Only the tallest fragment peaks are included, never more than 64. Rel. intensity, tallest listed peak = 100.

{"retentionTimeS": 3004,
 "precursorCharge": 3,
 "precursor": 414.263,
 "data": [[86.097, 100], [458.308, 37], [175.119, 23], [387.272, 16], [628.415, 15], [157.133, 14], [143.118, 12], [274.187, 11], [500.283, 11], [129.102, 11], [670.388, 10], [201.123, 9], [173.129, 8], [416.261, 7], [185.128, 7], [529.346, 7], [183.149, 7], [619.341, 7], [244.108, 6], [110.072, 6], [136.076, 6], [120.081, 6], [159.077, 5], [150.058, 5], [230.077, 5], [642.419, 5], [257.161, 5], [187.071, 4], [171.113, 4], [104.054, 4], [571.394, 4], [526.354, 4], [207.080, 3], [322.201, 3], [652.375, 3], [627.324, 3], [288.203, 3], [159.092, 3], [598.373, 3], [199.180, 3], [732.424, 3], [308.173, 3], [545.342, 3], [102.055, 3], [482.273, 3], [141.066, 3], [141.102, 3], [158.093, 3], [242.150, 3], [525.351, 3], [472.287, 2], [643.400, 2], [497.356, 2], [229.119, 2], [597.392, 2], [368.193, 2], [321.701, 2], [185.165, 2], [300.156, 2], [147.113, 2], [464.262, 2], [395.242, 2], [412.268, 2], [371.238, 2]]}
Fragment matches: immonium L/I 86.097; internal GT-H2O 141.066; internal GL-CO 143.118; internal LA-CO 157.133; y1-NH3 158.093; internal GT 159.077; internal GL 171.113; y1 175.119; internal LA 185.128; internal GLA 242.150; y2-NH3 257.161; y2 274.187; y3 387.272; y4 458.308; a6 472.287; b6-H2O 482.273; b6 500.283; y5 571.394; y6 628.415; b8-H2O 652.375; b8 670.388
Putative peptide: KVGGTGLGLAIVR [99%]
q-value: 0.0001 | Protein match: histidine kinase (MXAN_0733, Q1DEC4) | Species: Myxococcus xanthus | Precursor neutral mass: 1239.767 Da

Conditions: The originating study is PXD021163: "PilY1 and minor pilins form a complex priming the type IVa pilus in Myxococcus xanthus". Organism: Myxococcus xanthus DK 1622. Sample details: strain: DK1622 derivative. Proteins were digested with trypsin. Acquisition instrument: Q Exactive.